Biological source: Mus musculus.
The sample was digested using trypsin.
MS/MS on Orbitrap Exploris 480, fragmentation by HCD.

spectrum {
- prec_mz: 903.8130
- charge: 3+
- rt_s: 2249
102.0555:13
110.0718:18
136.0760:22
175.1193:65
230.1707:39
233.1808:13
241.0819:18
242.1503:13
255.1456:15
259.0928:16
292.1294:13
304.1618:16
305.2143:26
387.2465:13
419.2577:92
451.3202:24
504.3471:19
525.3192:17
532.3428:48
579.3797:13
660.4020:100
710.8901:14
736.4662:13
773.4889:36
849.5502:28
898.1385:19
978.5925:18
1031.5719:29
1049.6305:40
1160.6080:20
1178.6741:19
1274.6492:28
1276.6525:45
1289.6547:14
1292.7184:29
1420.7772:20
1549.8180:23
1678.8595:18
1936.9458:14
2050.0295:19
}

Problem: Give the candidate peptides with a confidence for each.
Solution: [+304.2071]-NLQLEEEEQNEAELK[+304.2071]ER [99%]

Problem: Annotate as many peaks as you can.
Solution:
- 175.1193: y1
- 304.1618: y2
- 736.4662: y3
- 849.5502: y4
- 978.5925: y5
- 1049.6305: y6
- 525.3192: y6^2
- 1178.6741: y7
- 1292.7184: y8
- 1420.7772: y9
- 710.8901: y9^2
- 1549.8180: y10
- 1678.8595: y11
- 1936.9458: y13
- 2050.0295: y14
- 419.2577: b1
- 532.3428: b2
- 660.4020: b3
- 773.4889: b4
- 1031.5719: b6
- 1160.6080: b7
- 1289.6547: b8
- 504.3471: a2
- 898.1385: precursor-17^3
- 241.0819: internal EE-18
- 242.1503: internal LQ
- 259.0928: internal EE
- 102.0555: imm E
- 305.2143: whole tag

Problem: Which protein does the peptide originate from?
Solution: NEDD8 ultimate buster 1 (Nub1, P54729), residues 169 to 185.

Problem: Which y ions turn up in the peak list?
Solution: y1, y2, y3, y4, y5, y6, y7, y8, y9, y10, y11, y13 and y14.